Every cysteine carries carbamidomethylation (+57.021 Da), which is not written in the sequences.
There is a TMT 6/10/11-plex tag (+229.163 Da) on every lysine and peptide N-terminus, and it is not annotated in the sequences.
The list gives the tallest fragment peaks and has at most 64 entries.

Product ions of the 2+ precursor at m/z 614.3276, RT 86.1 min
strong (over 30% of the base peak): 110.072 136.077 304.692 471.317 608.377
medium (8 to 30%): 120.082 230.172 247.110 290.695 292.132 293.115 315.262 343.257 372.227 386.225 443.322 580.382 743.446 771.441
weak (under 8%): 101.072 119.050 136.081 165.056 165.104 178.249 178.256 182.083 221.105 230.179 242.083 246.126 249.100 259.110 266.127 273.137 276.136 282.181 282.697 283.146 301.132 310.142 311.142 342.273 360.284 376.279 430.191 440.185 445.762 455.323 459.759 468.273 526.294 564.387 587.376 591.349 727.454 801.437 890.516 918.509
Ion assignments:
101.072 immonium Q
110.072 immonium H
120.082 immonium F
136.077 immonium Y
182.083 y1
230.172 intact tag
266.127 internal QH
273.137 internal HY-CO
276.136 internal FQ
283.146 internal YF-CO
292.132 y2-H2O
293.115 y2-NH3
301.132 internal HY
310.142 y2
311.142 internal YF
315.262 a1
343.257 b1
386.225 b4(2+)
440.185 y3-NH3
443.322 a2
459.759 b5(2+)
471.317 b2
580.382 a3
591.349 b3-NH3
608.377 b3
743.446 a4
771.441 b4
890.516 a5
918.509 b5
Best candidate: LQHYFQY (very strong)
PTMs: only the fixed ones
Elemental formula: C57[13C]4H83N12[15N]O14
Calculated monoisotopic mass: 1226.6287 Da
Share of listed intensity explained: 79%
From protein: Glycine--tRNA ligase alpha subunit (glyQ, B8FUJ1)
Position in protein: 71-77
Observed mass: 1226.641 Da
Specificity: one end was not made by the enzyme
Residues the ladder does not order: none

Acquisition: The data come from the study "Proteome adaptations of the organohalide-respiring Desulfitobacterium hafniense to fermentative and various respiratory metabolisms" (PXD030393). Species sampled: Desulfitobacterium hafniense DCB-2. Experimental condition: strain: DCB-2; material: cells; extract: OFF-Gel peptide fraction; fraction: 09. Proteins were proteolysed with trypsin. Spectra were acquired by HCD fragmentation; the instrument was Orbitrap Fusion Lumos.